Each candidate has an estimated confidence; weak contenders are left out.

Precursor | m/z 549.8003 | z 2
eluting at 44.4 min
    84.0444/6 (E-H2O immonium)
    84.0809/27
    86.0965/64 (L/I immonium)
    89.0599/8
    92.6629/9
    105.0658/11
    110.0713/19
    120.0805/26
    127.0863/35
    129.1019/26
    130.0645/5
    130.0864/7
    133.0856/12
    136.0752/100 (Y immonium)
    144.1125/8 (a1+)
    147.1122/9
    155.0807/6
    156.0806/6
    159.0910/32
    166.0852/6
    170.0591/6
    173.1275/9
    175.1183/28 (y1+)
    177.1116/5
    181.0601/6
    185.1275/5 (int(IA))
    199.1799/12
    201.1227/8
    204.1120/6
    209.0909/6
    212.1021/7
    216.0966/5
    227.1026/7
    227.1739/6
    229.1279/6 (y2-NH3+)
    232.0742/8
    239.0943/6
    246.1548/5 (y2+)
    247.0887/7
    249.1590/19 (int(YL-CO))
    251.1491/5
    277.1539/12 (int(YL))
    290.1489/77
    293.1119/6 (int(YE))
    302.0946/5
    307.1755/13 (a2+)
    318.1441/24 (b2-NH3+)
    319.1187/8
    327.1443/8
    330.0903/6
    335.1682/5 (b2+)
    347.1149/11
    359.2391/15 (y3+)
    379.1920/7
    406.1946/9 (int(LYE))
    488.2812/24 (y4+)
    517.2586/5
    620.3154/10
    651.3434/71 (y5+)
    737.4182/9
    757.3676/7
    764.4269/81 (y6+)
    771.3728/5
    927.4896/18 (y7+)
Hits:
1) K[Carbamyl]YLYEIAR | 75%
2) [Carbamyl]-KYLYEIAR | 15%
The peaks do not settle the modification site.
Observed mass: 1097.586 Da

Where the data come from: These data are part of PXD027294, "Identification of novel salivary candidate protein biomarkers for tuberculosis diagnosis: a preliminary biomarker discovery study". Organism: Homo sapiens. Sample conditions: material: saliva. The protease here was trypsin. For these measurements the instrument was Q Exactive and fragmentation was done by HCD.